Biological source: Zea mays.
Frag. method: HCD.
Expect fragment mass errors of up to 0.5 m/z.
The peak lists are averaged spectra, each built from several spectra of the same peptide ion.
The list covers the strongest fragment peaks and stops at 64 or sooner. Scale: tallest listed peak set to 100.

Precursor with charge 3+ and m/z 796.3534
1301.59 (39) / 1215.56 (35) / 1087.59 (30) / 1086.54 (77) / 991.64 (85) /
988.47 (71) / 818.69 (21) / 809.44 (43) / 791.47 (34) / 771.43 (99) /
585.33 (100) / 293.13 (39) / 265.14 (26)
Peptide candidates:
  LHIDGADSVTYEVTDADYSC[Carbamidomethyl]R 90%
PTMs: carbamidomethylation on C20
Elemental formula: C100H151N27O39S
Residues the ladder does not order: L1-S8, V9-Y11, V13-D15, A16-D17, Y18-R21
Assigned peaks:
1301.59 (39) (b12) / 1215.56 (35) (y10) / 1087.59 (30) (y9 M+1) / 1086.54 (77) (y9) / 991.64 (85) (unassigned) /
988.47 (71) (unassigned) / 818.69 (21) (unassigned) / 809.44 (43) (b8) / 791.47 (34) (b8-H2O) / 771.43 (99) (y6) /
585.33 (100) (y4) / 293.13 (39) (y4++) / 265.14 (26) (unassigned)